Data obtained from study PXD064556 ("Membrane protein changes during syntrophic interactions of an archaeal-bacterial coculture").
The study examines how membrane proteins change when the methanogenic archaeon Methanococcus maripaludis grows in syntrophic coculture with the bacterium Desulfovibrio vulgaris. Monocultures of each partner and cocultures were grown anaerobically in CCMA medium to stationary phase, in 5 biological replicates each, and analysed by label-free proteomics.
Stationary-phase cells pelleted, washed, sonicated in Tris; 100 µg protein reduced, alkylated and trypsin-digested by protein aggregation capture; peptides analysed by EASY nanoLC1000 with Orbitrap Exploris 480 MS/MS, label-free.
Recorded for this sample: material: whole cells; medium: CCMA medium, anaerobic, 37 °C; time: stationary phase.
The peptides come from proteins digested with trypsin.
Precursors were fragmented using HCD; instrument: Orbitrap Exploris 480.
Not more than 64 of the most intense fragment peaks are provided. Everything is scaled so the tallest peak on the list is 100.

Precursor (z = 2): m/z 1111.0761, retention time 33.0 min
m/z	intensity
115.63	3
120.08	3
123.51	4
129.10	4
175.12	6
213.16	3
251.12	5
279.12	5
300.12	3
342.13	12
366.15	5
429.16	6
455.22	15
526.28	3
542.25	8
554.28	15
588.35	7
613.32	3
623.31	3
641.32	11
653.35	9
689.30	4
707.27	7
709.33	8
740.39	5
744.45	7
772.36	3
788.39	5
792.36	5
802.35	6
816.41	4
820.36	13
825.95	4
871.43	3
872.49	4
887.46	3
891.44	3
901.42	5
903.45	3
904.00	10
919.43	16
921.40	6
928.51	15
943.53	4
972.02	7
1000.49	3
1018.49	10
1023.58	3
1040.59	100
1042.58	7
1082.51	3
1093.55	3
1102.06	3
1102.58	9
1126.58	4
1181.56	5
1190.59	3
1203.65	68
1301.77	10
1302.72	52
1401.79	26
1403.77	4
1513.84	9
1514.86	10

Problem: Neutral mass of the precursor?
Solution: 2220.138 Da. Working: subtract the proton mass 1.00728 from the m/z, then multiply by 2.

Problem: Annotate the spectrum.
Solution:
  1040.59 y10
  1203.65 y11
  1302.72 y12
  1401.79 y13
  919.43 b8
  455.22 int(PDEL)
  928.51 y17^2+
  554.28 int(PDELV)
  820.36 b7
  342.13 int(PDE)
  1514.86 y14
  1018.49 b9
  653.35 int(PDELVV)
  744.45 y7
  972.02 y18^2+
  588.35 y5
  707.27 b6
  429.16 int(SPDE)
  802.35 b7-H2O
  175.12 y1
  279.12 b2
  366.15 b3
  792.36 a7
  901.42 b8-H2O
  1181.56 b10
  251.12 a2
  943.53 y9
  872.49 y8
  891.44 a8
  1102.06 p-H2O^2+
  213.16 int(LV)
  1000.49 b9-H2O
  120.08 F immonium
  300.12 int(SPD)

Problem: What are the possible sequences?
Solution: MFSPDELVVYPAQGVGKVER
Estimated confidence: 99%
Alternative assignments: none

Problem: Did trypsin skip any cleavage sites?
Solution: After K17; 1 in total.

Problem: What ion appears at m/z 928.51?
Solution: For m/z 928.51, the assignment is y17^2+: the last 17 residues (PDELVVYPAQGVGKVER), charge 2+.

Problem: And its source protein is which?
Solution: Transcriptional regulator, CarD family (DVU_1572, Q72BR2, Nitratidesulfovibrio vulgaris), residues 1 to 20.

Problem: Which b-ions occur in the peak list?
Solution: b2, b3, b6, b7, b8, b9 and b10.